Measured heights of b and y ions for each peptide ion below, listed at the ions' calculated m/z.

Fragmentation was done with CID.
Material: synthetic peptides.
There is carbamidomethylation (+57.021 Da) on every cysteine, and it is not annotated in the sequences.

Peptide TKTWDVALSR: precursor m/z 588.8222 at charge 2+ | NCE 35
175.119 (1.0) <y1>
230.150 (28.0) <b2>
262.151 (2.0) <y2>
331.198 (9.0) <b3>
375.235 (4.0) <y3>
446.272 (11.0) <y4>
474.251 (2.0) <y8^2>
517.277 (5.0) <b4>
538.298 (10.0) <y9^2>
545.341 (23.0) <y5>
632.304 (13.0) <b5>
660.367 (16.0) <y6>
731.372 (4.0) <b6>
802.409 (3.0) <b7>
846.447 (45.0) <y7>
915.493 (3.0) <b8>
947.495 (100.0) <y8>
1002.525 (3.0) <b9>

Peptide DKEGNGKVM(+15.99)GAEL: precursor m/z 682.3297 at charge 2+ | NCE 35
244.129 (7.7) <b2>
261.145 (1.9) <y2>
301.132 (1.9) <b6^2>
373.172 (15.4) <b3>
389.203 (3.8) <y4>
410.715 (1.9) <y8^2>
430.193 (5.8) <b4>
467.737 (1.9) <y9^2>
488.232 (3.8) <b9^2>
496.247 (3.8) <y10^2>
536.238 (15.4) <y5>
544.236 (15.4) <b5>
552.261 (15.4) <b11^2>
601.258 (9.6) <b6>
616.782 (100.0) <b12^2>
624.816 (75.0) <y12^2>
635.307 (15.4) <y6>
729.353 (13.5) <b7>
763.402 (3.8) <y7>
820.423 (19.2) <y8>
828.421 (17.3) <b8>
934.466 (9.6) <y9>
975.456 (21.2) <b9>
991.488 (38.5) <y10>
1032.478 (3.8) <b10>
1103.515 (17.3) <b11>
1120.530 (38.5) <y11>

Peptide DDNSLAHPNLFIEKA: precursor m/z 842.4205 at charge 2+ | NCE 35
345.104 (1.0) <b3>
347.193 (7.0) <y3>
432.136 (6.0) <b4>
460.277 (8.0) <y4>
466.266 (1.0) <y8^2>
482.710 (3.0) <b9^2>
534.795 (3.0) <y9^2>
545.220 (4.0) <b5>
570.314 (3.0) <y10^2>
607.345 (10.0) <y5>
612.786 (4.0) <b11^2>
616.257 (7.0) <b6>
626.856 (4.0) <y11^2>
669.328 (5.0) <b12^2>
670.372 (9.0) <y12^2>
720.429 (6.0) <y6>
727.394 (39.0) <y13^2>
733.849 (3.0) <b13^2>
753.316 (67.0) <b7>
784.907 (35.0) <y14^2>
797.897 (13.0) <b14^2>
834.472 (14.0) <y7>
931.525 (100.0) <y8>
964.412 (5.0) <b9>
1068.584 (50.0) <y9>
1077.496 (19.0) <b10>
1139.621 (34.0) <y10>
1224.564 (30.0) <b11>
1252.705 (4.0) <y11>
1337.648 (49.0) <b12>
1339.737 (10.0) <y12>
1466.691 (50.0) <b13>

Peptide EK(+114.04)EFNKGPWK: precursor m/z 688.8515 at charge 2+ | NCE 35
308.184 (1.0) <y5^2>
333.192 (7.0) <y2>
372.188 (19.0) <b2>
430.245 (23.0) <y3>
474.233 (2.0) <b7^2>
487.266 (100.0) <y4>
501.230 (22.0) <b3>
503.261 (13.0) <y8^2>
522.759 (7.0) <b8^2>
615.361 (89.0) <y5>
624.330 (48.0) <y9^2>
648.299 (12.0) <b4>
729.404 (37.0) <y6>
762.342 (37.0) <b5>
876.473 (62.0) <y7>
890.437 (18.0) <b6>
947.458 (14.0) <b7>
1005.515 (81.0) <y8>
1044.511 (2.0) <b8>
1230.590 (20.0) <b9>

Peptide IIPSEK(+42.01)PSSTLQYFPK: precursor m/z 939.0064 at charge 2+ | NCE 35
710.408 (5.0) <b6>
817.427 (1.0) <b14^2>
825.922 (100.0) <y14^2>
1167.604 (13.0) <y10>
1337.710 (3.0) <y11>
1486.779 (1.0) <b13>
1633.847 (1.0) <b14>
1650.837 (1.0) <y14>

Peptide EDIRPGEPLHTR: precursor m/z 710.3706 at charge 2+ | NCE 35
514.262 (2.0) <b4>
588.336 (100.0) <y10^2>
623.362 (6.0) <y5>
645.849 (3.0) <y11^2>
797.379 (3.0) <b7>
906.479 (7.0) <y8>

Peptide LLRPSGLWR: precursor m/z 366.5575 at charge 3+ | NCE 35
227.175 (8.0) <b2>
237.645 (2.0) <y3^2>
284.184 (2.0) <b5^2>
312.695 (2.0) <b6^2>
358.198 (2.0) <y6^2>
361.198 (13.0) <y2>
383.277 (1.0) <b3>
436.248 (98.0) <y7^2>
474.282 (2.0) <y3>
492.791 (100.0) <y8^2>
531.304 (2.0) <y4>
567.361 (1.0) <b5>
624.383 (4.0) <b6>

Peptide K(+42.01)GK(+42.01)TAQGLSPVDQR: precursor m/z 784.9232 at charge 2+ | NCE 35
303.178 (33.0) <y2>
398.240 (21.0) <b3>
418.204 (12.0) <y3>
499.287 (7.0) <b4>
500.265 (1.0) <y9^2>
517.273 (1.0) <y4>
526.790 (2.0) <b10^2>
570.325 (9.0) <b5>
614.326 (100.0) <y5>
671.360 (6.0) <y12^2>
698.383 (24.0) <b6>
699.870 (5.0) <y13^2>
701.358 (92.0) <y6>
755.405 (5.0) <b7>
814.442 (11.0) <y7>
868.489 (29.0) <b8>
871.463 (62.0) <y8>
955.521 (34.0) <b9>
999.522 (27.0) <y9>
1052.573 (1.0) <b10>
1070.559 (27.0) <y10>
1151.642 (13.0) <b11>
1171.607 (24.0) <y11>
1266.669 (32.0) <b12>
1341.712 (2.0) <y12>
1394.727 (5.0) <b13>
1398.734 (1.0) <y13>

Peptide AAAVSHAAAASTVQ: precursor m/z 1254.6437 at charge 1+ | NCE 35
537.278 (7.8) <b6>
608.315 (25.0) <b7>
679.352 (31.2) <b8>
750.389 (40.6) <b9>
821.426 (76.6) <b10>
855.432 (7.8) <y9>
908.458 (31.2) <b11>
942.464 (7.8) <y10>
1009.506 (20.3) <b12>
1041.532 (3.1) <y11>
1108.575 (100.0) <b13>
1112.569 (7.8) <y12>